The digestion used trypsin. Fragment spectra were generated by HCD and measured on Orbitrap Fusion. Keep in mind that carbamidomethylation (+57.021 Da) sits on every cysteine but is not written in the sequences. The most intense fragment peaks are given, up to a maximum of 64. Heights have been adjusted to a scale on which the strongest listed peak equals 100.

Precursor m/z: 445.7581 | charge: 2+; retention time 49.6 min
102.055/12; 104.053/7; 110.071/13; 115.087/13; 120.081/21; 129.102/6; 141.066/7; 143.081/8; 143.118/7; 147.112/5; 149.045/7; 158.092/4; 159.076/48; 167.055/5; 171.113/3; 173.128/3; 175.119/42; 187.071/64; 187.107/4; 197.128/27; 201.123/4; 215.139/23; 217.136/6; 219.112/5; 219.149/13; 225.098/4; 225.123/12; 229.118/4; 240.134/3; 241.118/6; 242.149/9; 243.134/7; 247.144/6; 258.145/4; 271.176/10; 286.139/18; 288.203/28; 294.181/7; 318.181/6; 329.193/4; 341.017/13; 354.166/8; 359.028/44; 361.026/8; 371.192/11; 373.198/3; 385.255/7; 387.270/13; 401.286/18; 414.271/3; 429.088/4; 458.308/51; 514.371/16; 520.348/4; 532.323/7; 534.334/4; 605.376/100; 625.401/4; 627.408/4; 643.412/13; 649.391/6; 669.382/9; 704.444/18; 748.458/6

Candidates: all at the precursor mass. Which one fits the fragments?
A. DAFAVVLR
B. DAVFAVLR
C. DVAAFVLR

DAVFAVLR (B).

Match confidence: very strong, 99%
Interpreted peaks:
- F immonium, 120.081
- internal AV-CO, 143.118
- y(1)-NH3, 158.092
- a(2), 159.076
- internal AV, 171.113
- y(1), 175.119
- b(2), 187.071
- internal FA, 219.112
- internal VF-CO, 219.149
- internal VF, 247.144
- a(3), 258.145
- y(2)-NH3, 271.176
- b(3), 286.139
- y(2), 288.203
- internal AVF, 318.181
- y(3), 387.270
- y(4), 458.308
- y(5), 605.376
- y(6), 704.444
Likely interfering peptide: AAVELLFK [z=2] - b(2) 143.081, y(1) 147.112, b(3) 242.149, y(2) 294.181, b(4) 371.192, y(4) 520.348, y(5) 649.391, y(6) 748.458